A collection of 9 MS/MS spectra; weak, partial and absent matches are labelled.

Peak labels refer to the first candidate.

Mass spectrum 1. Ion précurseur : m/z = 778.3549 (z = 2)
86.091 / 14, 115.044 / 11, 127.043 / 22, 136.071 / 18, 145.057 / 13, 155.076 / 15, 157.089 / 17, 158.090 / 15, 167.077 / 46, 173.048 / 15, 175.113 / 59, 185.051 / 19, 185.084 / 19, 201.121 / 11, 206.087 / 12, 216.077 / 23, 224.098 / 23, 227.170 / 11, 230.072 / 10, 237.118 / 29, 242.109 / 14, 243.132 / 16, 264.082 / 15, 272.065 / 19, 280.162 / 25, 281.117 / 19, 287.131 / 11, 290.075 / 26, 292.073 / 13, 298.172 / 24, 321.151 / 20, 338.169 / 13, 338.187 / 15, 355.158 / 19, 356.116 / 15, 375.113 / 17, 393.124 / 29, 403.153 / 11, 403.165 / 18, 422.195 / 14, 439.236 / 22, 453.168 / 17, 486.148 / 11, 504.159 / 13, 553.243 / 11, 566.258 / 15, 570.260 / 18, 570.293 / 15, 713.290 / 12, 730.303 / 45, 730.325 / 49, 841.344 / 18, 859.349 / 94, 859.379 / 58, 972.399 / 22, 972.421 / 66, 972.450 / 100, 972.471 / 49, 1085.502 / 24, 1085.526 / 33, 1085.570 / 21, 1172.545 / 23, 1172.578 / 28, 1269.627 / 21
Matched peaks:
y_2 +YR	338.187
y_3 +T	439.236
y_4 +M	570.260
y_5 +C(cam)	730.303
y_6 +E	859.349
y_7 +I	972.421
y_8 +L	1085.502
y_9 +S	1172.545
y_1-NH3	158.090
y_2-NH3	321.151
y_4-NH3	553.243
y_6-H2O	841.344
b_6-H2O	453.168
b_7-H2O	566.258
internal C(cam)MT-H2O	375.113
internal C(cam)MT	393.124
internal IEC(cam)	403.165
Best hit: N(deam)GGGPSLIEC(cam)MTYR
Match confidence: 0.98
Lower-ranked matches: n/a
Theoretical neutral mass: 1554.6807 Da
Share of listed intensity explained: 30%
Cleavages seen: 8 of 13
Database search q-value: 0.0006
Neutral mass: 1554.695 Da

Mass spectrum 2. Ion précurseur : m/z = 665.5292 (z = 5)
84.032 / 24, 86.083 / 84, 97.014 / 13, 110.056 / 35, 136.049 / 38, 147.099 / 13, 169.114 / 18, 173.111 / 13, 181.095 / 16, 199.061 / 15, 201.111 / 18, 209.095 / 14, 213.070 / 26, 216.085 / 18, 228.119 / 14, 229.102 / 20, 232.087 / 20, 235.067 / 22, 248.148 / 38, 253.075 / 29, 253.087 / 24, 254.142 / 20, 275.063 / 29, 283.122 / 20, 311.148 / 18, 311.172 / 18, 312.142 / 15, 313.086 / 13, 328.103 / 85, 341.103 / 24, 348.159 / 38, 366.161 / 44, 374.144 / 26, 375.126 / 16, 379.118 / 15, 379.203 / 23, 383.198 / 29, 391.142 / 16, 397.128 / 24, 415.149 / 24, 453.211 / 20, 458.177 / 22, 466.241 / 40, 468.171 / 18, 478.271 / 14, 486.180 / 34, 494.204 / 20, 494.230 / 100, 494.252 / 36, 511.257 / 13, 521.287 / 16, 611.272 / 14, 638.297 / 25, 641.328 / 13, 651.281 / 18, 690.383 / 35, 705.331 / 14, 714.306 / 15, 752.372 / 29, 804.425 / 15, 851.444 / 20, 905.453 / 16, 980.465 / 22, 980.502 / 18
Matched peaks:
y_3 +MTK	379.203
y_4 +V	478.271
y_5 +C(cam)	638.297
y_8 +EVN	980.465
b_4	494.230
b_8	905.453
y_3-H2O 2+	181.095
a_4	466.241
Best hit: HDIQPVNTINN(deam)GAIASIPDDSAVEVNC(cam)VMTK
Match confidence: 0.45
Lower-ranked matches: HDIQPVNTIN(deam)NGAIASIPDDSAVEVNC(cam)VMTK, probability 0.10
Neutral mass: 3322.610 Da

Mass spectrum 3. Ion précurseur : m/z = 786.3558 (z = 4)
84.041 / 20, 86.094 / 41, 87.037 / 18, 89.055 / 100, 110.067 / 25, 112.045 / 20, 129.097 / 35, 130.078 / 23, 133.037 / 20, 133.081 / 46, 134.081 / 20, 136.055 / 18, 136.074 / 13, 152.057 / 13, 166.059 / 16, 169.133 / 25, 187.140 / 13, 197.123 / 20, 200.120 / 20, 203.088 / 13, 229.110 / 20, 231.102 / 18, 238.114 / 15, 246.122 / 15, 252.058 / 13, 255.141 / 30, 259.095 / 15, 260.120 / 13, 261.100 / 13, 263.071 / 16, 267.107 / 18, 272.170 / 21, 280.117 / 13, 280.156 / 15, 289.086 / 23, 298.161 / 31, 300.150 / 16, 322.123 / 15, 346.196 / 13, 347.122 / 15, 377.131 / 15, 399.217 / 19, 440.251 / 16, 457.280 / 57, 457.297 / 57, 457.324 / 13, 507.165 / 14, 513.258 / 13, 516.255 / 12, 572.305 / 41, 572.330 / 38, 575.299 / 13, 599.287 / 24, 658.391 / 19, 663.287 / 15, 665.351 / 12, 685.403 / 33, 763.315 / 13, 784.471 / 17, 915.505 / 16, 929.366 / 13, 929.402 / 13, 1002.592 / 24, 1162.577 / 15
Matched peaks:
y_2 +PR	272.170
y_4 +GK	457.280
y_5 +N(deam)	572.305
y_6 +I	685.403
y_7 +V	784.471
y_8 +M	915.505
y_10 +C(cam)S	1162.577
b_3 +TTP	300.150
b_4 +V	399.217
y_2-NH3	255.141
y_4-NH3	440.251
Imm-L/I	86.094
Best hit: TTPVTWDM(ox)NC(cam)LEEVC(cam)GAC(cam)SMVIN(deam)GKPR
Match confidence: 0.85
Lower-ranked matches: n/a
Theoretical neutral mass: 3141.3698 Da
Share of listed intensity explained: 23%
Cleavages seen: 9 of 26
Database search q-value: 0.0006
Neutral mass: 3141.394 Da

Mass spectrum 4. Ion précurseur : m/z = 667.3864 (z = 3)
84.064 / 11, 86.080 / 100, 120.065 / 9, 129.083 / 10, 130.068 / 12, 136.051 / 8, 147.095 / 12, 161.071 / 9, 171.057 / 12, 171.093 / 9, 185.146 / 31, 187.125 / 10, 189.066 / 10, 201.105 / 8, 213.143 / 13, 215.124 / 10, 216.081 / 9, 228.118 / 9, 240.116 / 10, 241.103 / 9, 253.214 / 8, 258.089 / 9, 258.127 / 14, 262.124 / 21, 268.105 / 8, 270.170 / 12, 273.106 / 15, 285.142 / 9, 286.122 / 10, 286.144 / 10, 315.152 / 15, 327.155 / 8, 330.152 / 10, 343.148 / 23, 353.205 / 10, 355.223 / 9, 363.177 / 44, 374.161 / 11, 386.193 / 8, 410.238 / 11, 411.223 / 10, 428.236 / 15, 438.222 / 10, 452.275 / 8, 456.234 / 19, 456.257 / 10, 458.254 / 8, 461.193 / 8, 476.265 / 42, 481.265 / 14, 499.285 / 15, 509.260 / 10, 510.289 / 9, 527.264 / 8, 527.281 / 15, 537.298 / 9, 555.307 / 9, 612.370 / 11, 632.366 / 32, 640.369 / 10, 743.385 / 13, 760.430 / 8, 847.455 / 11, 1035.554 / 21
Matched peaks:
y_4	476.265
y_6 +GV	632.366
y_7 +Q	760.430
y_8 +S	847.455
b_6	555.307
y_4-H2O	458.254
y_7-NH3	743.385
y_10-H2O 2+	509.260
b_5-NH3	481.265
b_6-H2O	537.298
Best hit: VLN(deam)GLGIAIISTSQGVLTDK
Match confidence: 0.70
Lower-ranked matches: n/a
Neutral mass: 1999.137 Da

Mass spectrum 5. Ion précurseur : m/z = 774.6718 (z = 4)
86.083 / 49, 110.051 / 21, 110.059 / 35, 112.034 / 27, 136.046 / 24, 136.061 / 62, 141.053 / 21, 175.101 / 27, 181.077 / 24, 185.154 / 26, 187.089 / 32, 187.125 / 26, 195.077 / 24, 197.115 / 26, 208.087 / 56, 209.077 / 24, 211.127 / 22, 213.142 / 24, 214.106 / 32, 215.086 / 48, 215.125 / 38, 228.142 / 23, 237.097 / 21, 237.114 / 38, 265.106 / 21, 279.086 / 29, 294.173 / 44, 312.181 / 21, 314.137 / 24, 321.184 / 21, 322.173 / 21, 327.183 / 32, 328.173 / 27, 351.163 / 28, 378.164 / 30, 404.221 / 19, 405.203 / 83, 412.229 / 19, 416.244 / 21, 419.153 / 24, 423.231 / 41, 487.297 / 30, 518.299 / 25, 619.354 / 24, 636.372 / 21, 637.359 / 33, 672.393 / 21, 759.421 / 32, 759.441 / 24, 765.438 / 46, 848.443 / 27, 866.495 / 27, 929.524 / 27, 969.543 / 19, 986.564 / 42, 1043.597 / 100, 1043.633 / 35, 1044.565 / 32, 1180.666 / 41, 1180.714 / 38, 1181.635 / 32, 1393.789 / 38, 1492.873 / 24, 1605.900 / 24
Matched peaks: none
Best hit: none found
Neutral mass: 3094.658 Da

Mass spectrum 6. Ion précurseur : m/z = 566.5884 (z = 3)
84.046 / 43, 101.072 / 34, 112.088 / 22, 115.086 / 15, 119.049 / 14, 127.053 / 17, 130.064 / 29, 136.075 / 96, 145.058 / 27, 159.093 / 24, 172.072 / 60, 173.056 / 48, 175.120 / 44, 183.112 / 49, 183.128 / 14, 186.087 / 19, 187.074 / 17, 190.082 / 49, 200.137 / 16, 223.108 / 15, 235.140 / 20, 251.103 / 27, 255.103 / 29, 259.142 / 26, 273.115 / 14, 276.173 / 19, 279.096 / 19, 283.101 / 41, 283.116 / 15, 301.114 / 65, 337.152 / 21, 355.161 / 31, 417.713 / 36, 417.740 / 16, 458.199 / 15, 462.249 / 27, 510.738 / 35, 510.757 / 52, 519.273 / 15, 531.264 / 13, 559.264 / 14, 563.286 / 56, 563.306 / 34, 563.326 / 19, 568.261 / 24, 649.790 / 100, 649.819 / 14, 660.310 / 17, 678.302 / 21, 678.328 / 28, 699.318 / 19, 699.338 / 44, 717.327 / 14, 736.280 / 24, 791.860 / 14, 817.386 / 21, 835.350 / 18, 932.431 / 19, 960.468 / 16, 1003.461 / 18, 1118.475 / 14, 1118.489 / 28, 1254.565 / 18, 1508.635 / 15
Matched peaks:
y_1 +R	175.120
y_3 +WT	462.249
y_4 +T	563.286
y_5 +D	678.328
y_6 2+ +R	417.713
y_8 2+ +AD	510.738
y_9 2+ +D	568.261
y_10 2+ +Y	649.790
y_11 2+ +V	699.318
y_13 2+ +GQ	791.860
b_2 +N(deam)G	173.056
b_3 +Q	301.114
y_2-NH3	259.142
y_5-H2O	660.310
y_6-NH3	817.386
y_7-NH3	932.431
y_8-NH3	1003.461
y_9-NH3	1118.489
y_9-H2O 2+	559.264
b_3-H2O	283.101
a_2	145.058
a_3	273.115
internal GQ	186.087
internal YD-CO	251.103
internal YD	279.096
internal DADR	458.199
Imm-R-NH3	112.088
Imm-Y	136.075
Imm-W	159.093
Best hit: N(deam)GQVYDADRDTWTR
Match confidence: 0.98
Lower-ranked matches: n/a
Theoretical neutral mass: 1696.7441 Da
Share of listed intensity explained: 53%
Cleavages seen: 11 of 13
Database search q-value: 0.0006
Neutral mass: 1696.743 Da

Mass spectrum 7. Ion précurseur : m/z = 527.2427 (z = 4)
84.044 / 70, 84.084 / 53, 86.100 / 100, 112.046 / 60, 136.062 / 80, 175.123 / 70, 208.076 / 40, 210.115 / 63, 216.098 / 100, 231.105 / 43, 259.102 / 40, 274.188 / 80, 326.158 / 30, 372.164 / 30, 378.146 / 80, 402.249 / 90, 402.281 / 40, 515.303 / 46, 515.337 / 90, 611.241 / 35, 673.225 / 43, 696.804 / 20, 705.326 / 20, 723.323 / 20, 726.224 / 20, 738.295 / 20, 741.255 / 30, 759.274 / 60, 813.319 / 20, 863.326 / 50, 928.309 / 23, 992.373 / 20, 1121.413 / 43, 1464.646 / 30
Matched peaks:
y_2 +VR	274.188
y_3 +Q	402.249
y_4 +L	515.337
b_2 +SQ	216.098
b_5 +EEH	611.241
b_7 +N(deam)H	863.326
b_8 +E	992.373
b_9 +E	1121.413
Imm-E-H2O	84.044
Best hit: SQEEHN(deam)HEELNDQLQVR
Match confidence: 0.90
Lower-ranked matches: n/a
Theoretical neutral mass: 2104.9410 Da
Share of listed intensity explained: 35%
Cleavages seen: 8 of 16
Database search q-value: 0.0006
Neutral mass: 2104.942 Da

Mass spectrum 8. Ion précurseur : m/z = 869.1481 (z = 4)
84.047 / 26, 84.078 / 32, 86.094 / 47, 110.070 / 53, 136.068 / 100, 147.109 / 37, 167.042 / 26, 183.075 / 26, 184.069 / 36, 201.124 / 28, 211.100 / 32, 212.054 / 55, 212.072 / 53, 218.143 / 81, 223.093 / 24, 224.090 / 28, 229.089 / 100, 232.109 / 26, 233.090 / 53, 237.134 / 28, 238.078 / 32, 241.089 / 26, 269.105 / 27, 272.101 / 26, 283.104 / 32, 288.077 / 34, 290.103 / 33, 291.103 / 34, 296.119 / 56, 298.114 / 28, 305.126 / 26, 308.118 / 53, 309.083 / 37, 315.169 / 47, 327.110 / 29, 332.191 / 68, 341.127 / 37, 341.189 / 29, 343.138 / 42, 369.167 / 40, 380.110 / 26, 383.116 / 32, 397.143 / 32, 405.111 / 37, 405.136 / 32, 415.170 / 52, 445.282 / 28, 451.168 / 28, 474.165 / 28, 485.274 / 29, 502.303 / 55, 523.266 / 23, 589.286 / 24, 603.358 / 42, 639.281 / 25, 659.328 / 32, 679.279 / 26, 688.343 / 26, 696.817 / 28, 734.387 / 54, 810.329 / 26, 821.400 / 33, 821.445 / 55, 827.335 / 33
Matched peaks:
y_3 +NAK	332.191
y_4 +L	445.282
y_5 +G	502.303
y_7 +MT	734.387
b_3 +NNN	343.138
b_16 2+	810.329
y_2-NH3	201.124
y_3-NH3	315.169
y_5-NH3	485.274
b_4-NH3	397.143
Imm-L/I	86.094
Imm-H	110.070
Best hit: NNNAMDDQGHGTHVAGIIAAQSDN(deam)GYSMTGLNAK
Match confidence: 0.35
Lower-ranked matches: NNNAMDDQGHGTHVAGIIAAQSDNGYSMTGLNAK isolated at M+1, probability 0.20
Either deamidation, or the instrument picked a heavier isotope.
Neutral mass: 3472.563 Da

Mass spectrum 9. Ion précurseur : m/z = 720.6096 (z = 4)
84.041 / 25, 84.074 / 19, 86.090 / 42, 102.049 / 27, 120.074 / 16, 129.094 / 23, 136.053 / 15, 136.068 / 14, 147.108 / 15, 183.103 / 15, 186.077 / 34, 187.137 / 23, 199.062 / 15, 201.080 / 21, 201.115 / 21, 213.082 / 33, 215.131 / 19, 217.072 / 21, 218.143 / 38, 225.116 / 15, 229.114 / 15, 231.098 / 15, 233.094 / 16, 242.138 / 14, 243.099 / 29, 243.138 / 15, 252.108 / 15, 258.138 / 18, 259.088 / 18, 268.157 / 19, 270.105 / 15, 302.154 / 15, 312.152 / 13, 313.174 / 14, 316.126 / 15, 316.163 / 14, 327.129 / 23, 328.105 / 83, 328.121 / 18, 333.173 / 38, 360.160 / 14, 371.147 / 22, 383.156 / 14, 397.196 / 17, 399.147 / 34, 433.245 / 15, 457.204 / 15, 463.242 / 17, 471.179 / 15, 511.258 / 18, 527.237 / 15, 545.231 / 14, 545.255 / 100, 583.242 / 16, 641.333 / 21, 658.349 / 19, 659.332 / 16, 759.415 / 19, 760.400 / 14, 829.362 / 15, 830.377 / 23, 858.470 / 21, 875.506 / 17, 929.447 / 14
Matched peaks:
y_3 +DAK	333.173
y_5 +PD	545.255
y_6 +L	658.349
y_8 +VT	858.470
y_5-H2O	527.237
b_6-NH3	583.242
b_8-H2O	830.377
b_9-H2O	929.447
Best hit: NAGVEEFTVAELTMLAQSEVTLPDDAK isolated at M+1
Match confidence: 0.35
Lower-ranked matches: n/a
Neutral mass: 2878.409 Da (M+1 peak)

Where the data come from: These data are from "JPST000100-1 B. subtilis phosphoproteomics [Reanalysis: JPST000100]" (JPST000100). The sample derives from Bacillus subtilis. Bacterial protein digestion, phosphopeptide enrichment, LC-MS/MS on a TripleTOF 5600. The protease used was trypsin. For these measurements the instrument was TripleTOF 5600.